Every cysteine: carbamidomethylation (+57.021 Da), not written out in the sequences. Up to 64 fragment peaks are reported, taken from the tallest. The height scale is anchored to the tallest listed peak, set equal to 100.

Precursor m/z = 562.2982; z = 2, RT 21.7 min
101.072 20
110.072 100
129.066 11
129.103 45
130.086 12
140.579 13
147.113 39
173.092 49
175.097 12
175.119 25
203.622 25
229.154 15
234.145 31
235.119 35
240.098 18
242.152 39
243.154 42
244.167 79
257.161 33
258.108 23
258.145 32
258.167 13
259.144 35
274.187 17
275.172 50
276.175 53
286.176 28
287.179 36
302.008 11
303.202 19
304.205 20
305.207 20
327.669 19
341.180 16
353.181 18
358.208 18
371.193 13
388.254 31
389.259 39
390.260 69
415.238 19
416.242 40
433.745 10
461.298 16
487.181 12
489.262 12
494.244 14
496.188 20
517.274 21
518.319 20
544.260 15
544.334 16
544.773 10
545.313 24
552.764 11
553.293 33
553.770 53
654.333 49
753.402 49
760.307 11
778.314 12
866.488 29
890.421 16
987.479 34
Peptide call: EQLVHNEVR
Probability: 99%
Elemental formula: C47H78N16O16
Theoretical neutral mass: 1122.5782 Da
Explained intensity: 30%
From protein: Obscurin (OBSCN, Q5VST9)
Observed mass: 1122.582 Da
Residues whose order the peaks leave open: E1-Q2, N6-E7
Annotated peaks:
immonium H 110.072
y6 753.402
y5 654.333
y4 2+ 259.144
precursor-H2O 2+ 553.293
y2-NH3 257.161
y7 866.488
y1 175.119
b2 258.108
y4 517.274
immonium Q 101.072
y5 2+ 327.669
b2-H2O 240.098
b3-H2O 353.181
y2 274.187
b3 371.193
y8-NH3 2+ 489.262
y7 2+ 433.745

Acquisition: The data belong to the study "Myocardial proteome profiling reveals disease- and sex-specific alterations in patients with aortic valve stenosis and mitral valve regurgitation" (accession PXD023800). Material from Homo sapiens was analysed. Left ventricular myocardial biopsies from patients with aortic valve stenosis, mitral valve regurgitation and healthy donor hearts were profiled by label-free proteomics to find disease- and sex-specific protein changes. Individual samples were measured on an Orbitrap Fusion, and a pooled reference peptide mix from all groups was measured on a Q Exactive HF-X. Enzymatic digestion was performed using trypsin. The experiment used HCD for fragmentation.